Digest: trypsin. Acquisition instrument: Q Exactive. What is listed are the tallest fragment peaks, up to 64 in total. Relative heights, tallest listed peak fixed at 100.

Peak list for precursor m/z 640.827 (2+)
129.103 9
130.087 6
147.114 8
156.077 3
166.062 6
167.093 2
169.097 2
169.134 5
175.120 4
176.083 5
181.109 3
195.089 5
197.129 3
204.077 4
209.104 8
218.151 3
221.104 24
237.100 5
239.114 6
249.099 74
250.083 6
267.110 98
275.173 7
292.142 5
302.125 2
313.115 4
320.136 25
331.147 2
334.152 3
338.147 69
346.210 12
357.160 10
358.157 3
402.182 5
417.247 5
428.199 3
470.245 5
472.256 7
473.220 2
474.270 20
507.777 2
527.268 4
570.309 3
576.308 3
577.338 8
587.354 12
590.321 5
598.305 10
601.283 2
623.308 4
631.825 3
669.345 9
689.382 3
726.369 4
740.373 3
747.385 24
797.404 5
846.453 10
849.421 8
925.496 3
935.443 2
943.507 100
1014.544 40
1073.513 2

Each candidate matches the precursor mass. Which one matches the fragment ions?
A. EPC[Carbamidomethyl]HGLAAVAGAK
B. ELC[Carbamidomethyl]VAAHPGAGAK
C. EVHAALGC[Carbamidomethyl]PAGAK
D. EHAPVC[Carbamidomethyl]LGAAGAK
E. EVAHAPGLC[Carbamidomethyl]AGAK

EHAPVC[Carbamidomethyl]LGAAGAK, candidate D. How many b and y ions match? 7 for A, 6 for B, 6 for C, 17 for D and 6 for E.

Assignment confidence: near certain, 99%
Matched peaks: {"y1-H2O": 129.103, "y1-NH3": 130.087, "y1": 147.114, "int. AP": 169.097, "int. PV-CO": 169.134, "int. HA-CO": 181.109, "int. PV": 197.129, "int. HA": 209.104, "y2": 218.151, "a2": 239.114, "b2-H2O": 249.099, "b2": 267.110, "y3": 275.173, "b3-H2O": 320.136, "int. C[Carbamidomethyl]LG": 331.147, "b3": 338.147, "y4": 346.210, "int. PVC[Carbamidomethyl]": 357.160, "int. C[Carbamidomethyl]LGA": 402.182, "y5": 417.247, "int. APVC[Carbamidomethyl]": 428.199, "int. PVC[Carbamidomethyl]L": 470.245, "y10 2+": 472.256, "y6": 474.270, "y11 2+": 507.777, "int. PVC[Carbamidomethyl]LG": 527.268, "y12 2+": 576.308, "y7": 587.354, "int. PVC[Carbamidomethyl]LGA": 598.305, "precursor-H2O 2+": 631.825, "y8": 747.385, "y9": 846.453, "b9": 935.443, "y10": 943.507, "y11": 1014.544}